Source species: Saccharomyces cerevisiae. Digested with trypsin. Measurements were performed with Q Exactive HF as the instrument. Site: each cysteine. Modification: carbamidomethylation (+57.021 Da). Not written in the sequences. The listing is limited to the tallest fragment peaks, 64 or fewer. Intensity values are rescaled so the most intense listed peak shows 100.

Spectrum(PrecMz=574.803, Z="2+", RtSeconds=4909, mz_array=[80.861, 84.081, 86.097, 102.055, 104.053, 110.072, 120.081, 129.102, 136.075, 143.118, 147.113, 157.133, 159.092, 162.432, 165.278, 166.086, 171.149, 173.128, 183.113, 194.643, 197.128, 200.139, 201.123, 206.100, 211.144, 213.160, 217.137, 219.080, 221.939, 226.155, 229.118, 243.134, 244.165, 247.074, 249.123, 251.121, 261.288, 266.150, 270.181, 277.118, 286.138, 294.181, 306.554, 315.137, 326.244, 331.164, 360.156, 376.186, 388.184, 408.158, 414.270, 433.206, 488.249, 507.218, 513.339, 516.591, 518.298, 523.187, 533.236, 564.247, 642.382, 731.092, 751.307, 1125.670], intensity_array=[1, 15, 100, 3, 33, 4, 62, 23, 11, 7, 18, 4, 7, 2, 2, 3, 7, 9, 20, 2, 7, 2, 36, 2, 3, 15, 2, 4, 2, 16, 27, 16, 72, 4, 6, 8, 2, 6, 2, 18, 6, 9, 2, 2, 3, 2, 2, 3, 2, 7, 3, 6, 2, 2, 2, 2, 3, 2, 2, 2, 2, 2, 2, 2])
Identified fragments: y1 +K at 147.113; y2 +P at 244.165; y4 +GI at 414.270; y5 +V at 513.339; y6 +E at 642.382; b2 +LD at 229.118; b3 +M at 360.156; y1-H2O at 129.102; y2-H2O at 226.155; a2 at 201.123; int(IP) at 211.144; int(DM-CO) at 219.080; int(DM) at 247.074; int(FE-CO) at 249.123; int(VGI) at 270.181; int(FE) at 277.118; int(EVG) at 286.138; int(FEV) at 376.186; int(MFE) at 408.158; int(FEVG) at 433.206; int(DMFE) at 523.187; immonium K-NH3 at 84.081; immonium L/I at 86.097; immonium E at 102.055; immonium M at 104.053; immonium F at 120.081
Candidates:
1. LDMFEVGIPK (99%)
Calculated mass: 1147.5947 Da
Intensity explained: 73%
Protein match: Guanine nucleotide exchange factor SRM1 (SRM1, P21827)
Protein positions: 357-366
Organism: Saccharomyces cerevisiae
Neutral mass: 1147.591 Da